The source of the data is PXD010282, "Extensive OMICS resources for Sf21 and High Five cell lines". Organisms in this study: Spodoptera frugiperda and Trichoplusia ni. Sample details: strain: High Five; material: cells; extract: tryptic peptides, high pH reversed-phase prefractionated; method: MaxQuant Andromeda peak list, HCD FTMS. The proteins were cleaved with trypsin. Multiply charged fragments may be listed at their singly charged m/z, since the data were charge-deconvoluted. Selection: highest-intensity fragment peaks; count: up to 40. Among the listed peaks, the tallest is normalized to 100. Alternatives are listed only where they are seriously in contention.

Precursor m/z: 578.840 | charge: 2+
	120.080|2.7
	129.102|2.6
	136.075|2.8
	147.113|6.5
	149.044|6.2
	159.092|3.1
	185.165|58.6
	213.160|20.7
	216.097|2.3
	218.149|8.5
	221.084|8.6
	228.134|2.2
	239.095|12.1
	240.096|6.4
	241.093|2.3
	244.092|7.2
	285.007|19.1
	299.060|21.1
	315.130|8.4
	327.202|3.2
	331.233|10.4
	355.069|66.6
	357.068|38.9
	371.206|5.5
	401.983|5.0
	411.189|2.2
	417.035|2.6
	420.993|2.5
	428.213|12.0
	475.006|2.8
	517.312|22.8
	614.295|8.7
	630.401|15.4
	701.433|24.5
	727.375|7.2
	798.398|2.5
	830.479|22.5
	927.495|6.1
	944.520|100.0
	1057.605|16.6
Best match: VLNEALWLAK
Assignment confidence: 0.99
PTMs: none; Elemental formula: C55H89N13O14; Bonds covered: 9 of 9; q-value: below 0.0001; Observed mass: 1155.665 Da; Residues whose order the peaks leave open: none
Peak annotations: 129.10 (y1-H2O) | 147.11 (y1) | 159.09 (imm. W) | 185.17 (a2) | 213.16 (b2) | 216.10 (NE-CO internal) | 218.15 (y2) | 228.13 (LN internal) | 244.09 (NE internal) | 315.13 (NEA internal) | 327.20 (b3) | 331.23 (y3) | 371.21 (ALW internal) | 428.21 (LNEA internal) | 517.31 (y4) | 630.40 (y5) | 701.43 (y6) | 830.48 (y7) | 927.50 (y8-NH3) | 944.52 (y8) | 1057.61 (y9)